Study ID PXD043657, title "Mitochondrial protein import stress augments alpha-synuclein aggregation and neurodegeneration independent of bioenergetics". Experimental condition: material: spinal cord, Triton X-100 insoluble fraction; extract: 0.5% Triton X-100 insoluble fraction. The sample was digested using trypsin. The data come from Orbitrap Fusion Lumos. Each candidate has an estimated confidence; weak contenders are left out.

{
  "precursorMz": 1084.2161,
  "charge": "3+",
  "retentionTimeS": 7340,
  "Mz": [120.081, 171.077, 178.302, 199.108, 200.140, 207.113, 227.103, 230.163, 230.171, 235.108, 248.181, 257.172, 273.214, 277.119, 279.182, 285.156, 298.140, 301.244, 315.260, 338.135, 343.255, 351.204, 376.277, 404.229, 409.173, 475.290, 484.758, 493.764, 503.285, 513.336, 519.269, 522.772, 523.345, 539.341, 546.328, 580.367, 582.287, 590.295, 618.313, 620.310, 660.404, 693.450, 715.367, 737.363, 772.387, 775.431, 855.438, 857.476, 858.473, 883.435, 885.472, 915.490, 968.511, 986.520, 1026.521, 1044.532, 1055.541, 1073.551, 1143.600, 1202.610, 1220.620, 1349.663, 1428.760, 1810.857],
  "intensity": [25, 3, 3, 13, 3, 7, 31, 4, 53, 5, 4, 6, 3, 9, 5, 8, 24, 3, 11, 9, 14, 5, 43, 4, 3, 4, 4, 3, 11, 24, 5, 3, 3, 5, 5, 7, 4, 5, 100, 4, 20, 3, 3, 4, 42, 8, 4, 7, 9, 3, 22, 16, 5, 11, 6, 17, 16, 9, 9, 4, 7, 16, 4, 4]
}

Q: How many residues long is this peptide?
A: 25 residues.

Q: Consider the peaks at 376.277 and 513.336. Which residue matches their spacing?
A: The step is 137.059; histidine (H) has residue mass 137.059 and matches it.

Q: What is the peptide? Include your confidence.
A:
1. (tmt)-IC(cam)DPGLTSFEPEALGNLVEGM(ox)DFHK(tmt) | 99%

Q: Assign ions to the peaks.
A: b3 (618.313), tag ion (230.171), y1 (376.277), b5 (772.387), int EP (227.103), F immonium (120.081), int PEA (298.140), y2 (513.336), b6 (885.472), y3 (660.404), y7-CH4SO (1044.532), b8-H2O (1055.541), b10 (1349.663), y6-CH4SO (915.490), b1 (343.255), int EP-CO (199.108), a1 (315.260), b2 (503.285), b7 (986.520), int FE (277.119), y5-CH4SO (858.473), y8-CH4SO (1143.600), b8 (1073.551), int LGN (285.156), y4 (775.431), a6 (857.476), b9 (1220.620), int SF-CO (207.113), y2++ (257.172), b7-H2O (968.511), int SF (235.108), b9-H2O (1202.610), int PEALGN (582.287), a2 (475.290), b4 (715.367)